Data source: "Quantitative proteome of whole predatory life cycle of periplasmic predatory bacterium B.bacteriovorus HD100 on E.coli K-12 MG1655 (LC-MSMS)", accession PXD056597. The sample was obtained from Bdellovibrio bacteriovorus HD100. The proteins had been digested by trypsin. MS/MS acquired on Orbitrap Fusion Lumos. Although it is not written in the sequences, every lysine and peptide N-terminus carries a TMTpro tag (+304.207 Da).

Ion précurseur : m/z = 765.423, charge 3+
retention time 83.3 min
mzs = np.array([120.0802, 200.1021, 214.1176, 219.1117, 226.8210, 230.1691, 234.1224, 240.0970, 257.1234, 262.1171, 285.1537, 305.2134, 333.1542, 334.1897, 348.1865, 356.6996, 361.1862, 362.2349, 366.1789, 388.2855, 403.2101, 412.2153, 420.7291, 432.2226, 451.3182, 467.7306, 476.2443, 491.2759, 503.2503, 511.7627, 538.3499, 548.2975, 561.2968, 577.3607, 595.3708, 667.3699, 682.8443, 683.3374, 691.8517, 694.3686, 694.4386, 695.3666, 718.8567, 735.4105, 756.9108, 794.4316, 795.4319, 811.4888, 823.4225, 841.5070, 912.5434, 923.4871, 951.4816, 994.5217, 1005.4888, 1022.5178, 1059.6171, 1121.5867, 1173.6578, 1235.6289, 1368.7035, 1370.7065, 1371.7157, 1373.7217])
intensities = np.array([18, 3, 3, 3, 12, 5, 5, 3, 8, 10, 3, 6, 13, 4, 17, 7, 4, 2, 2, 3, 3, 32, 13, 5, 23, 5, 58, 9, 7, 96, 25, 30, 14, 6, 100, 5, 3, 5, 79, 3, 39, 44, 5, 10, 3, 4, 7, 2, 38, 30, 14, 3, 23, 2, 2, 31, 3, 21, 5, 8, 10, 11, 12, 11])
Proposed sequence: GEGFQQAVNFAFVGSK (high)
Modified residues: only the fixed ones
Molecular formula: C93[13C]14H162N22[15N]4O29
Explained intensity: 56%
Bonds covered: 15 of 15
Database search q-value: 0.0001
Protein match: Phenylalanine--tRNA ligase beta subunit (pheT, Q6MMJ1)
Taxon: Bdellovibrio bacteriovorus
Fragment matches:
  120.0802 imm. F
  200.1021 int(QA)
  214.1176 int(VN)
  219.1117 int(FA)
  234.1224 int(NF-CO)
  257.1234 int(QQ)
  262.1171 int(NF)
  285.1537 int(AVN)
  305.2134 tag ion
  333.1542 int(GFQ)
  361.1862 int(VNF)
  362.2349 b_1
  366.1789 int(FAF)
  432.2226 int(AVNF)
  451.3182 y_1
  491.2759 b_2
  538.3499 y_2
  548.2975 b_3
  577.3607 y_3-H2O
  595.3708 y_3
  667.3699 a_4
  694.4386 y_4
  695.3666 b_4
  795.4319 a_5
  823.4225 b_5
  841.5070 y_5
  912.5434 y_6
  923.4871 a_6
  951.4816 b_6
  994.5217 a_7
  1005.4888 b_7-NH3
  1022.5178 b_7
  1059.6171 y_7
  1121.5867 b_8
  1173.6578 y_8
  1235.6289 b_9